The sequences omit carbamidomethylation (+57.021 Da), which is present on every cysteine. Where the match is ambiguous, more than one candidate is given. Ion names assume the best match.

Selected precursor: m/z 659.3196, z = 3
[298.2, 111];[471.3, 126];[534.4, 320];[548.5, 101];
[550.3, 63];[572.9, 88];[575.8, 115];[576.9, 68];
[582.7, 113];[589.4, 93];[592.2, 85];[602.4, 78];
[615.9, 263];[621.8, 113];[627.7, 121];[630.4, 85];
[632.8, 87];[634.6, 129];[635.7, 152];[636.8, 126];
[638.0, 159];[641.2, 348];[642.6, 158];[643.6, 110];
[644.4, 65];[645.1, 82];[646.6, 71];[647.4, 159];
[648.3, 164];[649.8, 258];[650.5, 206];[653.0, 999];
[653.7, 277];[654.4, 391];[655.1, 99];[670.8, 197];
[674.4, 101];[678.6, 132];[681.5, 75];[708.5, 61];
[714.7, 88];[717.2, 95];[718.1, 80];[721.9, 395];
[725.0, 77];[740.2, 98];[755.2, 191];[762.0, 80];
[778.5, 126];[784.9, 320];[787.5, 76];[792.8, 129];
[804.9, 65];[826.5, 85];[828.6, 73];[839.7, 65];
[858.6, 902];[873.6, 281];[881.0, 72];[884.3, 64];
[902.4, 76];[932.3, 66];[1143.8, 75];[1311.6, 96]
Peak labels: 548.5 (y4), 572.9 (y13(3+)), 575.8 (b9(2+)), 589.4 (y9(2+)), 621.8 (y14(3+)), 649.8 (b10(2+)), 653.7 (precursor-H2O(3+)), 670.8 (y10(2+)), 714.7 (b11(2+)), 784.9 (y12(2+)), 826.5 (y6), 858.6 (y13(2+)), 932.3 (y14(2+))
Candidates:
* LFM[+15.9949]LDYHDVFMPYIR: highly likely, 95%
Chemical formula: C94H134N20O23S2; Theoretical neutral mass: 1974.9372 Da; Bonds covered: 8 of 14; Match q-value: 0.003; Residues the ladder does not order: L4-D5, H7-V9, P12-R15

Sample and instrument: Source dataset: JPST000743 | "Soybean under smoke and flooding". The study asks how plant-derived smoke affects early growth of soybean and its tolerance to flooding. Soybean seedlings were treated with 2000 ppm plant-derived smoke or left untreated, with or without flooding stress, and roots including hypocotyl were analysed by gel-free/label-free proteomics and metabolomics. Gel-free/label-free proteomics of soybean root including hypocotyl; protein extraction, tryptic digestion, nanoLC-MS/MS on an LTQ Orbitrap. Experimental condition: organism: Glycine max. The enzyme used for digestion was trypsin. These spectra were measured on LTQ Orbitrap. Fragment tolerance: 0.5 m/z.